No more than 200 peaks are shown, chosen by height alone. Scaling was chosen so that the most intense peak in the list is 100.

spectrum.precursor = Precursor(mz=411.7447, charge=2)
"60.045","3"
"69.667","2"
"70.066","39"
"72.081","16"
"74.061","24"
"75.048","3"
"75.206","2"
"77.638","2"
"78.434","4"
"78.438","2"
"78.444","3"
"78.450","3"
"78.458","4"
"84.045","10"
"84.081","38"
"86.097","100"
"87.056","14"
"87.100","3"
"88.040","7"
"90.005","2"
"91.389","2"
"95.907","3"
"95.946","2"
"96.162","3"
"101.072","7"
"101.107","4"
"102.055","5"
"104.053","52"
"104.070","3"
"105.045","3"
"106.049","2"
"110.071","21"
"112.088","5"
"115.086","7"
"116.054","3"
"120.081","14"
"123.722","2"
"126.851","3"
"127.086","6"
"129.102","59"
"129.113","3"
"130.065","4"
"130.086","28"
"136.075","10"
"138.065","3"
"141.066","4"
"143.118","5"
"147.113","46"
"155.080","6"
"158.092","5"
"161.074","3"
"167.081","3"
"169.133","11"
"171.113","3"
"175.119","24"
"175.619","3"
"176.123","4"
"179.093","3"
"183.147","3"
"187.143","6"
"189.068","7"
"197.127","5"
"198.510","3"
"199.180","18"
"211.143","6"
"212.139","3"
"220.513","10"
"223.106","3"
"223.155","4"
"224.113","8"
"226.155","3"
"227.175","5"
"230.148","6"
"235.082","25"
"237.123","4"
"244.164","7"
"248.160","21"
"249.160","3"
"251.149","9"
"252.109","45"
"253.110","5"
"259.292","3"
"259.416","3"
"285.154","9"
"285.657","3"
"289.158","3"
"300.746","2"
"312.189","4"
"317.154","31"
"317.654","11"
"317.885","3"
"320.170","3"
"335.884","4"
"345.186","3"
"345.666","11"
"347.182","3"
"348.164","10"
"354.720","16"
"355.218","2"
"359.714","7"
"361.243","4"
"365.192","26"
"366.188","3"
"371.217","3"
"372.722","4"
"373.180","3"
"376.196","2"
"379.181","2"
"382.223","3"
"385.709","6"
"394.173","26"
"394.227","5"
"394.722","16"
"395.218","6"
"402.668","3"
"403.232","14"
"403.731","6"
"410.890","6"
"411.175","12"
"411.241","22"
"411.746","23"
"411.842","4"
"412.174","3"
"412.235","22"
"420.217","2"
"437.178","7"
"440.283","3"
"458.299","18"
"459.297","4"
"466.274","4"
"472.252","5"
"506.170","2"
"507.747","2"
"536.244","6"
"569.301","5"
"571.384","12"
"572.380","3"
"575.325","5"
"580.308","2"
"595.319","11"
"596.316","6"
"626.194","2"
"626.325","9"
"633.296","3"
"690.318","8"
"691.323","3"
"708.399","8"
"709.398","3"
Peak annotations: imm(L/I) 86.097, y1-H2O 129.102, y1 147.113, b2 252.109, imm(P) 70.066, imm(K-NH3) 84.081, y1-NH3 130.086, b3 365.192, b2-NH3 235.082, imm(T) 74.061, parent++ 411.746, y2 248.160, imm(H) 110.071, y4 458.299, y6++ 354.720, a1 87.056, parent-NH3++ 403.232, y5 571.384, b3-NH3 348.164, internal HL 251.149, a2 224.113, y2-H2O 230.148, parent-NH3++ isotope 403.731, internal LP 211.143, b5 575.325, b2 isotope 253.110, internal HL-CO 223.155, y3 361.243, imm(K) 101.107, internal PLT 312.189, b3-H2O 347.182, imm(L/I) isotope 87.100, y4-H2O 440.283
Top hit: NHLPLTK
How sure: very high
Modifications: none
Calculated monoisotopic mass: 821.4759 Da
Mass error: -1.3 ppm
Explained intensity: 48%
Source protein: GH3 domain-containing protein (GHDC, Q8N2G8)
Protein positions: 95-101

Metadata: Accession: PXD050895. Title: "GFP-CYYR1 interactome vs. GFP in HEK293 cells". Species of origin: Homo sapiens. Experimental condition: strain: HEK293; material: cell lysate; extract: GFP-Trap affinity pull-down. Peptides were generated by digestion with trypsin. Acquisition details: instrument Q Exactive HF-X, fragmentation HCD.